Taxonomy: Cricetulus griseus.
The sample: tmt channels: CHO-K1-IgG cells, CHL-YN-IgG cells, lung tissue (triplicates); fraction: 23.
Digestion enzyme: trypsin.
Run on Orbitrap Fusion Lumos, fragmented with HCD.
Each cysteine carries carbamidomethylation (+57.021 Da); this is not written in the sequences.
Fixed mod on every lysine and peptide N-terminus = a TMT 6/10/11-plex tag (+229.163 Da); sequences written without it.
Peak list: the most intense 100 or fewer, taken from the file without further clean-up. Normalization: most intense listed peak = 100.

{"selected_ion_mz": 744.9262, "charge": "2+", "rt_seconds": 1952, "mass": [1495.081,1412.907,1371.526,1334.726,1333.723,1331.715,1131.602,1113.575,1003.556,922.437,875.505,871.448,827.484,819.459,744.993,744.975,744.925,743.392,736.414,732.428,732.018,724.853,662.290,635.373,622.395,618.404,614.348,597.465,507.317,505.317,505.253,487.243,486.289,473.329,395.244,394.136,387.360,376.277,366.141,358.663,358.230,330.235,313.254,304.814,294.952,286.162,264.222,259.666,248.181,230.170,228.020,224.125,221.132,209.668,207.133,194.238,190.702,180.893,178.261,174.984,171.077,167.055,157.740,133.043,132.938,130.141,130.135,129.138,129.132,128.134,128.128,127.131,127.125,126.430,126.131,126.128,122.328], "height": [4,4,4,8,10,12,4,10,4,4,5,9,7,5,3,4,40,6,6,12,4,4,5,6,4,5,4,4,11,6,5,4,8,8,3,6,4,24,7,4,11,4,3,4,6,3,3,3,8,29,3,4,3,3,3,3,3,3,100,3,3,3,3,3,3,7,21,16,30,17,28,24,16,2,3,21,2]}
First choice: QQQEQLEK
Certainty: 99%
Mods: only the fixed ones
Elemental formula: C58[13C]8H111N15[15N]2O21
Error: +1.9 ppm
Cleavages seen: 6 of 7
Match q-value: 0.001
Stretches of unproven order: E4-Q5
Peak identities: 376.277 = y1; 505.317 = y2; 618.404 = y3; 875.505 = y5; 1003.556 = y6; 358.230 = b1; 486.289 = b2; 614.348 = b3; 871.448 = b5; 1113.575 = b7; 330.235 = a1; 736.414 = precursor-NH3^2+; 744.925 = precursor^2+; 230.170 = cleaved tag; 126.128 = tag reporter; 126.131 = tag reporter; 127.125 = tag reporter; 127.131 = tag reporter; 128.128 = tag reporter; 128.134 = tag reporter; 129.132 = tag reporter; 129.138 = tag reporter; 130.135 = tag reporter; 130.141 = tag reporter